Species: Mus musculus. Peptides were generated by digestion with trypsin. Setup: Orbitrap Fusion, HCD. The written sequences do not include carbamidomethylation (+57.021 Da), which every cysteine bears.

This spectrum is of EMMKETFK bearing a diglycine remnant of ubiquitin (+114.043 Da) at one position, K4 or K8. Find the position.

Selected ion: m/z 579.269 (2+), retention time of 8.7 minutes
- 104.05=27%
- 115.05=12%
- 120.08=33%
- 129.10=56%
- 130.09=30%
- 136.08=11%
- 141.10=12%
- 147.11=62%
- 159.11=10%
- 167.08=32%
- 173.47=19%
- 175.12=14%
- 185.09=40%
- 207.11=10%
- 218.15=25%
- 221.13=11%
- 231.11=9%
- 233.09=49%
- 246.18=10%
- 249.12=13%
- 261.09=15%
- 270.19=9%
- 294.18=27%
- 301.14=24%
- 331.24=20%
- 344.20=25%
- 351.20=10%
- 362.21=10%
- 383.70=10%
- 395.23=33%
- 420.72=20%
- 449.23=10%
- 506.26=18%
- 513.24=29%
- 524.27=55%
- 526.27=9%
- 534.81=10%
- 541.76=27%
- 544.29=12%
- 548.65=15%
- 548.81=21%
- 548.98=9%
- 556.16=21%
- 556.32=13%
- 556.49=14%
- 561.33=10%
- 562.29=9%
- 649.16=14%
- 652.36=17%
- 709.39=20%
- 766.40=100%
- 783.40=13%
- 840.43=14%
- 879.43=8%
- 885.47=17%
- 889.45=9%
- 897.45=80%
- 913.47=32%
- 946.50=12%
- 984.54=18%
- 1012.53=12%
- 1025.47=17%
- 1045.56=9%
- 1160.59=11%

It is on K4, making the peptide EMMK[GG]ETFK. There is a fit between y(1) at 147.11, y(3) at 395.23 and y(4) at 524.27 and K4, and none between y(1) at 147.11, y(3) at 395.23 and y(4) at 524.27 and K8.

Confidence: near certain
Identified fragments: 147.11 is y(1) | 294.18 is y(2) | 395.23 is y(3) | 524.27 is y(4) | 766.40 is y(5) | 383.70 is y(5) 2+ | 897.45 is y(6) | 449.23 is y(6) 2+ | 261.09 is b(2) | 129.10 is y(1)-H2O | 130.09 is y(1)-NH3 | 506.26 is y(4)-H2O | 879.43 is y(6)-H2O | 233.09 is a(2) | 221.13 is int TF-CO | 231.11 is int TF-H2O | 249.12 is int TF | 104.05 is imm M | 120.08 is imm F